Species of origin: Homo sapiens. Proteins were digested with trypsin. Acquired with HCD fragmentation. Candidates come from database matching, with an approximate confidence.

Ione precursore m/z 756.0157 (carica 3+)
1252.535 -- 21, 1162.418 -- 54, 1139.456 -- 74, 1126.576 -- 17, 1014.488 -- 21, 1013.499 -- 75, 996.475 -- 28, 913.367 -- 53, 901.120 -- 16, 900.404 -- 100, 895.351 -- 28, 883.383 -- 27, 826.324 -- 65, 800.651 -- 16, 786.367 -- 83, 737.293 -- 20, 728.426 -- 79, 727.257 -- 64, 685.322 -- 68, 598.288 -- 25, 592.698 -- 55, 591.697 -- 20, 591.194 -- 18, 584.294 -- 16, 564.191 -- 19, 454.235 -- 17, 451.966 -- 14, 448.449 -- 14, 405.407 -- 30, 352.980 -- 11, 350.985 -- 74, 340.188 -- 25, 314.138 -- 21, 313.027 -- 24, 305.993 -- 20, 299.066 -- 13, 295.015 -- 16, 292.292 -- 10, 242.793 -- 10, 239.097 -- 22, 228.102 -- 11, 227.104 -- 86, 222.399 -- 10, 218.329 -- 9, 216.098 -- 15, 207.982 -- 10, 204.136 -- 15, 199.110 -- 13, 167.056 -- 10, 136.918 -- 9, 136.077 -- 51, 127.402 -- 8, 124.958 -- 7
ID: (+42.01)-HGC(+57.02)PAYVSPEILNTSGSYSGK - highly likely
Calculated monoisotopic mass: 2265.0372 Da | Precursor error: -5.3 ppm | Share of listed intensity explained: 34% | Taxon: Homo sapiens | Residues whose order the peaks leave open: H1-E10, G16-S17, Y18-S19, G20-K21
Explained peaks: 204.136 (y(2)), 454.235 (y(4)), 598.288 (y(6)), 685.322 (y(7)), 786.367 (y(8)), 900.404 (y(9)), 1013.499 (y(10)), 1126.576 (y(11)), 883.383 (y(9)-NH3), 996.475 (y(10)-NH3), 314.138 (int. SPE), 340.188 (int. PEI), 136.077 (Imm-Y)